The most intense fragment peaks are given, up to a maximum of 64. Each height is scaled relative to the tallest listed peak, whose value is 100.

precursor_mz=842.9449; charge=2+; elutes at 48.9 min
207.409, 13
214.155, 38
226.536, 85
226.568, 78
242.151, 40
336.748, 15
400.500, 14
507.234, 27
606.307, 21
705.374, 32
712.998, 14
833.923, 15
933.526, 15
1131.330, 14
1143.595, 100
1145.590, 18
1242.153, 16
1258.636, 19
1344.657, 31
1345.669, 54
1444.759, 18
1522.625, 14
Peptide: QLVSNPNNIVVATC[Carbamidomethyl]R
How sure: 90%
Also possible: none in contention
Mods: carbamidomethylation on C14; Molecular formula: C70H121N23O23S; Calculated mass: 1683.8726 Da; Mass error: +1.5 ppm; Share of listed intensity explained: 42%; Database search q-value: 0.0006; From protein: NAD-binding protein (FOMPIDRAFT_92899, S8F2Y1); Protein positions: 33-47; Observed mass: 1683.875 Da; Order taken from the database: Q1-L2, S4-N5, P6-I9, A12-R15
Interpreted peaks: {"214.16": "a2", "242.15": "b2", "507.23": "y4", "606.31": "y5", "705.37": "y6", "1143.60": "y10", "1344.66": "y12"}

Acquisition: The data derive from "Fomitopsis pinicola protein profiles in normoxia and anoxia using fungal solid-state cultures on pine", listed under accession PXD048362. Species: Fomitopsis pinicola. Peptides were generated by digestion with trypsin. The mass spectrometer was Orbitrap Exploris 480.